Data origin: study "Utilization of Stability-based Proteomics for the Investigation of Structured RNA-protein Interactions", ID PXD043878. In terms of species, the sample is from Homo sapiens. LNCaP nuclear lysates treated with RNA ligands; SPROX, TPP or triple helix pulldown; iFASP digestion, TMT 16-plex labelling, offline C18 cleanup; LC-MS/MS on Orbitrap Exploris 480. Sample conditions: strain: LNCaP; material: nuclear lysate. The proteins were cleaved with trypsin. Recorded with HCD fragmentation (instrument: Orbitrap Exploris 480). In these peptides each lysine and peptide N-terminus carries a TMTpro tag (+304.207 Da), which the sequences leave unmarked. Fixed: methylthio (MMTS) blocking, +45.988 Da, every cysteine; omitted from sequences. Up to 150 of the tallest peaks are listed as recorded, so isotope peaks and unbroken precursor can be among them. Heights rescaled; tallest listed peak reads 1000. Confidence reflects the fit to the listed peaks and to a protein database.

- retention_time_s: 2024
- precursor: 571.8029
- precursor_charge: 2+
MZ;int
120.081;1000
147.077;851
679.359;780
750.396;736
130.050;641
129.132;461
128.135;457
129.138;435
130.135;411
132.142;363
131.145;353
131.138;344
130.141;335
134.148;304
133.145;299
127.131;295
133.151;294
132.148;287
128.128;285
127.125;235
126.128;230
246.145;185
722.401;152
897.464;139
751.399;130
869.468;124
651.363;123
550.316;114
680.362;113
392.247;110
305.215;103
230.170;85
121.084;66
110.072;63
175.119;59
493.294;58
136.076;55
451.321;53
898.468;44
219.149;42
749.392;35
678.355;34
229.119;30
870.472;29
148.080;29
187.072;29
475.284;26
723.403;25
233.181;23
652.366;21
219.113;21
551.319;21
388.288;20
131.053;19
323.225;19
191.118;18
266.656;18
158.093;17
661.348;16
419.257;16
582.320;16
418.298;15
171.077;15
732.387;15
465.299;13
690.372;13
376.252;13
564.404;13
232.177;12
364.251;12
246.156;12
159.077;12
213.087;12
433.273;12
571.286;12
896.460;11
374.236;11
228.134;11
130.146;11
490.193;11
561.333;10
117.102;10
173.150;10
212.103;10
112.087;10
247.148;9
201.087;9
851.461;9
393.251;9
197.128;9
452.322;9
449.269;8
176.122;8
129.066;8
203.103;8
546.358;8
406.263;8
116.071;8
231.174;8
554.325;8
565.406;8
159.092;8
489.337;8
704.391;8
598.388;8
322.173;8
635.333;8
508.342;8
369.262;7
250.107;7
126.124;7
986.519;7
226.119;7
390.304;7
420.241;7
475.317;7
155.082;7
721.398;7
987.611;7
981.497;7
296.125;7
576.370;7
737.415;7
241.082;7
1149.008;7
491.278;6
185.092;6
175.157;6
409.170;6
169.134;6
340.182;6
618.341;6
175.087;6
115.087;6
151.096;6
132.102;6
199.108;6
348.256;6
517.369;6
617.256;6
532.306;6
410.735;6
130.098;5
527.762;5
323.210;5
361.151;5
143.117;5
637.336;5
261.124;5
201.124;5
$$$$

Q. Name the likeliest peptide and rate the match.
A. STGEAFVQ (prob. 99%)

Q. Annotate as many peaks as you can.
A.
147.077,y1
246.145,y2
392.247,b1
493.294,b2
550.316,b3
679.359,b4
750.396,b5
897.464,b6
129.066,y1-H2O
228.134,y2-H2O
229.119,y2-NH3
475.284,b2-H2O
532.306,b3-H2O
661.348,b4-H2O
732.387,b5-H2O
364.251,a1
465.299,a2
651.363,a4
722.401,a5
869.468,a6
159.077,int. TG
187.072,int. GE
191.118,int. AF-CO
201.087,int. EA
219.113,int. AF
120.081,imm(F)
305.215,cleaved tag
126.124,tag reporter
126.128,tag reporter
127.125,tag reporter
127.131,tag reporter
128.128,tag reporter
128.135,tag reporter
129.132,tag reporter
129.138,tag reporter
130.135,tag reporter
130.141,tag reporter
130.146,tag reporter
131.138,tag reporter
131.145,tag reporter
132.142,tag reporter
132.148,tag reporter
133.145,tag reporter
133.151,tag reporter
134.148,tag reporter
121.084,imm(F) iso1
148.080,y1 iso1
247.148,y2 iso1
393.251,b1 iso1
551.319,b3 iso1
652.366,a4 iso1
680.362,b4 iso1
723.403,a5 iso1
751.399,b5 iso1
870.472,a6 iso1
898.468,b6 iso1

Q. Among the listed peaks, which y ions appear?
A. y1 and y2.

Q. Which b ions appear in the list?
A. b1, b2, b3, b4, b5 and b6.

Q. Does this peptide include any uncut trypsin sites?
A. Zero.

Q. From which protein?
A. Heterogeneous nuclear ribonucleoprotein H (HNRNPH1, P31943), residues 151 to 158 (shared; other genes: 2).